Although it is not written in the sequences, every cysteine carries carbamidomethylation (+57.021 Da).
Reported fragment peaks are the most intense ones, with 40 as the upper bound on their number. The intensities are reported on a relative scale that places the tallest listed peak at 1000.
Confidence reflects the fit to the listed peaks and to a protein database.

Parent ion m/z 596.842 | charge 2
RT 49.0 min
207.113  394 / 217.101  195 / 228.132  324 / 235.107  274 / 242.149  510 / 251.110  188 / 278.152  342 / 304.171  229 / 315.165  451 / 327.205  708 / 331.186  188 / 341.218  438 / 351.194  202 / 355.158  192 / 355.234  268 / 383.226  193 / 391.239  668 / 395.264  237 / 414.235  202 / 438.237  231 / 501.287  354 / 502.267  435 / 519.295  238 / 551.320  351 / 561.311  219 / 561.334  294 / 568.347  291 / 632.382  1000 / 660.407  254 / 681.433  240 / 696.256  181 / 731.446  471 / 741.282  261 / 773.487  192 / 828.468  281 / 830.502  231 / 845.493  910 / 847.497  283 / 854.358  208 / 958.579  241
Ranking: {"FSINVLQLMK": "99%"}
PTMs: none | Calculated mass: 1191.6686 Da | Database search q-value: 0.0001 | Precursor neutral mass: 1191.669 Da | Residues the ladder does not order: F1-S2, M9-K10
Fragment ions:
207.113  394 a2 / 217.101  195 b2-H2O / 228.132  324 int(IN) / 235.107  274 b2 / 242.149  510 int(LQ) / 251.110  188 none / 278.152  342 y2 / 304.171  229 none / 315.165  451 int(SIN) / 327.205  708 int(INV) / 331.186  188 none / 341.218  438 int(VLQ) / 351.194  202 none / 355.158  192 none / 355.234  268 int(LQL) / 383.226  193 none / 391.239  668 y3 / 395.264  237 none / 414.235  202 int(SINV) / 438.237  231 none / 501.287  354 y4-H2O / 502.267  435 y4-NH3 / 519.295  238 y4 / 551.320  351 none / 561.311  219 b5 / 561.334  294 none / 568.347  291 none / 632.382  1000 y5 / 660.407  254 none / 681.433  240 none / 696.256  181 none / 731.446  471 y6 / 741.282  261 none / 773.487  192 none / 828.468  281 y7-NH3 / 830.502  231 none / 845.493  910 y7 / 847.497  283 none / 854.358  208 none / 958.579  241 y8

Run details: Species sampled: Arabidopsis thaliana. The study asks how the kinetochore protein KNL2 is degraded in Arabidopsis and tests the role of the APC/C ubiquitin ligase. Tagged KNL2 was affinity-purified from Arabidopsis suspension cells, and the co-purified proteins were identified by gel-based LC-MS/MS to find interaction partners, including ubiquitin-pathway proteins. GS-tagged KNL2 was affinity-purified on IgG magnetic beads from PSB-D cell extracts, separated by SDS-PAGE, and the gel lanes were sliced and digested in-gel with trypsin. Peptides were run on a C18 nanoLC coupled to a maXis plus UHR-QTOF with DDA and CID. The sample: extract: IgG bead affinity purification, in-gel tryptic digest. Enzyme used for proteolysis: trypsin. Instrument = maXis.